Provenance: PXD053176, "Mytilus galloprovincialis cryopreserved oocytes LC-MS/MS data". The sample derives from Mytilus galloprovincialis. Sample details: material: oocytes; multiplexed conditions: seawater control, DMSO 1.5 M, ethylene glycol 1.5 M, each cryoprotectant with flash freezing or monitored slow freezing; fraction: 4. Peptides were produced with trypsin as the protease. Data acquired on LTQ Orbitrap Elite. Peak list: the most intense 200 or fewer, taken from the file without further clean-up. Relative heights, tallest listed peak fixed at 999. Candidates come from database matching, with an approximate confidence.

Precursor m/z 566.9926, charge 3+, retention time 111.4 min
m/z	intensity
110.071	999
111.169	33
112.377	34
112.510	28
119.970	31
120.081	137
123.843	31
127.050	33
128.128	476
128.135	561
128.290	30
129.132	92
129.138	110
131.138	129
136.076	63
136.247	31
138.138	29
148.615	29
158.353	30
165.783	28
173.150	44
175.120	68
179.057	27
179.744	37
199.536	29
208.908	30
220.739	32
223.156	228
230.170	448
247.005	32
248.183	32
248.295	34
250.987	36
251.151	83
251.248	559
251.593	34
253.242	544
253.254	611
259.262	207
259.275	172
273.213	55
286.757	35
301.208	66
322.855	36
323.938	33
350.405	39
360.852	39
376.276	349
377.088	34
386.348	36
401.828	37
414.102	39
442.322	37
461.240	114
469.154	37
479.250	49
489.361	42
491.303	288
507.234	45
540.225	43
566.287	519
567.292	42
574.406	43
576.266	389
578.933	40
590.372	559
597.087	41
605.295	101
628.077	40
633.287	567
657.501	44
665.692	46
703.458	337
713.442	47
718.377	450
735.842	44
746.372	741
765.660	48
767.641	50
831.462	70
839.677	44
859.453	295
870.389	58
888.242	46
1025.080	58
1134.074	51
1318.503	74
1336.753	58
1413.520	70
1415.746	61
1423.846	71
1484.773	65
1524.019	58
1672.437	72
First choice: (tmt)-AC(cam)N(deam)GIIHIVDK(tmt) 0.99
Monoisotopic mass: 1697.9540 Da; Cleavages seen: 10 of 10; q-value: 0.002; Observed mass: 1697.956 Da; Stretches of unproven order: none
Matched peaks:
110.071 imm. H
128.128 reporter
128.135 reporter
129.132 reporter
129.138 reporter
131.138 reporter
223.156 IH-28 internal
230.170 intact tag
251.151 IH internal
273.213 a1
301.208 b1
376.276 y1
461.240 b2
491.303 y2
576.266 b3
590.372 y3
605.295 a4
633.287 b4
703.458 y4
718.377 a5
746.372 b5
831.462 a6
859.453 b6